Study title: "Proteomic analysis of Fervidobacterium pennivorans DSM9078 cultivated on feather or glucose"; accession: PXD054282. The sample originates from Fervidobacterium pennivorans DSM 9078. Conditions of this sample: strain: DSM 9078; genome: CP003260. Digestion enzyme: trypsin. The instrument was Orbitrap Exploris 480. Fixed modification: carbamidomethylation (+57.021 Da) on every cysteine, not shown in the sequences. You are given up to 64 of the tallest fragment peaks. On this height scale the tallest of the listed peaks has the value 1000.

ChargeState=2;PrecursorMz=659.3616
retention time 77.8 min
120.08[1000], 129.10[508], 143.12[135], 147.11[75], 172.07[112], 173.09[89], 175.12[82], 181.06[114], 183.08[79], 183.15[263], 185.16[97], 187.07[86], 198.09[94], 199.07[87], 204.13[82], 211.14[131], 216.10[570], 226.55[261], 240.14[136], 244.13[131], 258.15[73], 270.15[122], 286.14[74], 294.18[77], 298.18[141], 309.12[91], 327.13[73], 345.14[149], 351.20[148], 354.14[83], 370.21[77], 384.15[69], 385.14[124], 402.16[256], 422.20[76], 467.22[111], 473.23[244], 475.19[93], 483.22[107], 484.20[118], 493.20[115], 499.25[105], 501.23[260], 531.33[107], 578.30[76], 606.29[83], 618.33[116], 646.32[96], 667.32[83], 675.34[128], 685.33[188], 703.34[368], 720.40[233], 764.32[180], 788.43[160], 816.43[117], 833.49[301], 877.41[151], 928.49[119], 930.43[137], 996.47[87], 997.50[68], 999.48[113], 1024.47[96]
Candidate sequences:
1) EAGNIIAANIFGK [probable]
PTMs: none | Elemental formula: C59H96N16O18 | Calculated monoisotopic mass: 1316.7089 Da | Explained intensity: 28% | Protein match: CDP-diacylglycerol--glycerol-3-phosphate 3-phosphatidyltransferase (Ferpe_1651, H9UDW6) | Protein positions: 117-129 | Organism: Fervidobacterium pennivorans | Cleavage: one end was not made by the enzyme
Peak identities: {"120.08": "Imm-F", "129.10": "y1-18", "833.49": "y8", "720.40": "y7", "351.20": "y3", "467.22": "b5-18", "173.09": "a2", "354.14": "b4-18", "204.13": "y2", "183.08": "b2-18", "370.21": "int(IAAN)", "147.11": "y1"}